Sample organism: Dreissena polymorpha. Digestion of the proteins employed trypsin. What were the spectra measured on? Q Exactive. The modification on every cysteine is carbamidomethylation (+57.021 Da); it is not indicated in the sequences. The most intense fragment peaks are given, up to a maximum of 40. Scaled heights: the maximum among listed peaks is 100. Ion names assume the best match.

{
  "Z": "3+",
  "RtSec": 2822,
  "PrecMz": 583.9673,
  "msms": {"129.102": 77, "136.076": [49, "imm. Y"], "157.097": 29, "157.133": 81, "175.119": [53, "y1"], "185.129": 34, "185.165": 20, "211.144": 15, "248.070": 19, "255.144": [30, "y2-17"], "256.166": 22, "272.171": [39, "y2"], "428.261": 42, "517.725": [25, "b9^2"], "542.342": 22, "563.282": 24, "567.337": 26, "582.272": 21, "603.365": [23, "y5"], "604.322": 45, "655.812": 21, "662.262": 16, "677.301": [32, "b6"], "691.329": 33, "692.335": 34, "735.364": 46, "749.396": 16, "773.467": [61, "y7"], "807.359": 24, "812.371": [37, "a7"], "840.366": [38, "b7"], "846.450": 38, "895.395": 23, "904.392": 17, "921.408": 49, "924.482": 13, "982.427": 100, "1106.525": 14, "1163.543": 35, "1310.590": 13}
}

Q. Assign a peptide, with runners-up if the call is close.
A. GRAYDNYHGLFIAPR [99%]

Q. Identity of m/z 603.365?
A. The annotation at m/z 603.365 is y5, which stands for the last 5 residues (FIAPR), charge 1+.

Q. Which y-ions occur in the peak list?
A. y1, y2, y5 and y7.

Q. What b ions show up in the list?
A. b6, b7 and b9.